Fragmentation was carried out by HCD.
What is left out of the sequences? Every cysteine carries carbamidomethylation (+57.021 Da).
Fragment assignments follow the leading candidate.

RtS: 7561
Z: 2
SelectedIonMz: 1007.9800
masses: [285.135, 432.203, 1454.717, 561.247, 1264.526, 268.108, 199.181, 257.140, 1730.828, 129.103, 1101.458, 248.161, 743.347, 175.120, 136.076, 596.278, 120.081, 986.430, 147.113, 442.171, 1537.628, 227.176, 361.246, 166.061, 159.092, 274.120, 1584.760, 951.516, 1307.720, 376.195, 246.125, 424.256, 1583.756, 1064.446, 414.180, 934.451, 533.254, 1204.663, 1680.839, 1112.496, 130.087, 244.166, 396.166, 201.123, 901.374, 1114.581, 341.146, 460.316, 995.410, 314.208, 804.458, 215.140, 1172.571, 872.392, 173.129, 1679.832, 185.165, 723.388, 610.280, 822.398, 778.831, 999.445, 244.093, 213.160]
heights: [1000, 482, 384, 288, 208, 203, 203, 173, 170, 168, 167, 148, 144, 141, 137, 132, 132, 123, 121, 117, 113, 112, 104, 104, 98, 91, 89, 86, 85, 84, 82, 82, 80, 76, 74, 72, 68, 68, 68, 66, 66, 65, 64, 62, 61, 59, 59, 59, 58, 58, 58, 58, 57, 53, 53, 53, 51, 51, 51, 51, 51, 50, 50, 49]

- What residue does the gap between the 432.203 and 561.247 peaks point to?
  The step is 129.044; glutamate (E) has residue mass 129.043 and matches it.

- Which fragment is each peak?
  y1 +K	147.113
y2 +T	248.161
y3 +L	361.246
y4 +V	460.316
y8	951.516
y9 +Y	1114.581
y12 +PNE	1454.717
y13 +E	1583.756
y14 +F	1730.828
y15++ +H	934.451
b2 +FH	285.135
b3 +F	432.203
b4 +E	561.247
b8	1064.446
y1-H2O	129.103
y1-NH3	130.087
b12-H2O	1537.628
a2	257.140
a4	533.254
int. VL-CO	185.165
int. VL	213.160
int. LT	215.140
int. NE	244.093
int. VLT	314.208
int. EPN	341.146
int. HFE-H2O	396.166
int. HFE	414.180
imm. F	120.081
imm. Y	136.076
y13 isotope	1584.760

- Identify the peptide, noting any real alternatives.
  FHFEPNEYFTNEVLTK, high, 99%

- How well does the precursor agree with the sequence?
  m/z calculated: 1007.9809. Resulting error: -0.9 ppm.

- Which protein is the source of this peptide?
  Nucleosome assembly protein 1-like 1 (NAP1L1, P55209), residues 216 to 231.

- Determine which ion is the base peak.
  At m/z 285.135 the ion is b2, which denotes the first 2 residues (FH), charge 1+.